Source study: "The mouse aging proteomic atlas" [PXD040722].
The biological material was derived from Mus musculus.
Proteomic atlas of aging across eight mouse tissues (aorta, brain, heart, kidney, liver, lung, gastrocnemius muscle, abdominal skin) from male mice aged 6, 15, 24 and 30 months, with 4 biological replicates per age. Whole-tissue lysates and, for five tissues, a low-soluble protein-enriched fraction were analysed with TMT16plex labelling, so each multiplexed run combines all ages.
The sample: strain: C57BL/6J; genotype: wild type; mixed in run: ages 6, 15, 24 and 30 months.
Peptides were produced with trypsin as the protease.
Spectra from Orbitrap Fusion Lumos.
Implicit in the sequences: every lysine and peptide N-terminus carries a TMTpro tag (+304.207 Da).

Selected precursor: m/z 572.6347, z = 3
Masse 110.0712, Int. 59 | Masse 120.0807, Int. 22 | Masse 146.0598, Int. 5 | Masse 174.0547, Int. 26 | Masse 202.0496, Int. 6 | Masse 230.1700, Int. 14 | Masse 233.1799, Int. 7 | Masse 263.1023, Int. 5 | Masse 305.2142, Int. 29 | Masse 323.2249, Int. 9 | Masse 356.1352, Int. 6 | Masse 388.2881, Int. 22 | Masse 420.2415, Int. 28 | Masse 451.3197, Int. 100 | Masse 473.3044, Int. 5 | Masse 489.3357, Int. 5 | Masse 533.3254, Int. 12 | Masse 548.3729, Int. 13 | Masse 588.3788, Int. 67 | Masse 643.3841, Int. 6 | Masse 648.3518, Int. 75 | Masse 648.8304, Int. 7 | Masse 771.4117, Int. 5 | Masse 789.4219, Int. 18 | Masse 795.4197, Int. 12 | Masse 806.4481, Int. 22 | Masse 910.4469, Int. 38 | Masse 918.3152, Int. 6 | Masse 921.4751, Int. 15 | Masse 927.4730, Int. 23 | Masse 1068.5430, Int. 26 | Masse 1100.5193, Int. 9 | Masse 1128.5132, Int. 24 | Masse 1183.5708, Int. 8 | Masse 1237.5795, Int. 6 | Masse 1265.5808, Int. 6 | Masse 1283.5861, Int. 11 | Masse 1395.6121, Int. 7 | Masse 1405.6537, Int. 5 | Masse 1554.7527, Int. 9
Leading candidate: DLDFDW[Dioxidation]HK
Match confidence: 90%
Theoretical neutral mass: 1714.8812 Da; Precursor error: +0.6 ppm; Explained intensity: 76%; Bond coverage: 7 of 7; Protein match: Dystonin (Dst, Q91ZU6); Location: 1253-1260; Protein's organism: Mus musculus
Peak annotations: 110.0712 is Imm-H | 120.0807 is Imm-F | 263.1023 is int DF | 305.2142 is tag ion | 356.1352 is int W[Dioxidation]H | 420.2415 is b1 | 451.3197 is y1 | 533.3254 is b2 | 588.3788 is y2 | 648.3518 is b3 | 648.8304 is y7++ | 789.4219 is y3-NH3 | 795.4197 is b4 | 806.4481 is y3 | 910.4469 is b5 | 921.4751 is y4 | 1068.5430 is y5 | 1100.5193 is a6 | 1128.5132 is b6 | 1183.5708 is y6 | 1237.5795 is a7 | 1265.5808 is b7